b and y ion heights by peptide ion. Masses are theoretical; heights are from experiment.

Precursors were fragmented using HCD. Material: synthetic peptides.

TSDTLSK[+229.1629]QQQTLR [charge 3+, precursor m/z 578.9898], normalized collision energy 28
175.119	6	y1
189.087	20	b2
288.203	1	y2
304.114	10	b3
389.251	5	y3
405.162	11	b4
481.771	3	b7 2+
517.309	12	y4
518.246	4	b5
545.801	2	b8 2+
565.846	21	y7 2+
609.362	100	y8 2+
645.368	12	y5
665.904	36	y9 2+
716.428	33	y10 2+
773.426	24	y6
773.941	67	y11 2+
817.457	17	y12 2+
962.536	1	b7

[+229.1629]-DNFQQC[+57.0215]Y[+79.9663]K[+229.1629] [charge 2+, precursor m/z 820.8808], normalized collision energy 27
345.197	100	b1
376.276	41	y1
459.240	37	b2
606.308	39	b3
619.305	12	y2
734.367	45	b4
779.336	17	y3
862.426	21	b5
907.395	15	y4
1035.453	12	y5
1182.522	14	y6
1296.565	33	y7

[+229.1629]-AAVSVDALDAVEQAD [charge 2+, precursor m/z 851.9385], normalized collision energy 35
134.045	13	y1
205.082	11	y2
301.207	10	b1
333.140	4	y3
372.244	16	b2
471.313	35	b3
558.345	40	b4
657.413	34	b5
772.440	77	b6
843.477	100	b7
956.561	15	b8
1071.588	35	b9
1142.625	33	b10
1241.694	10	b11
1370.736	4	b12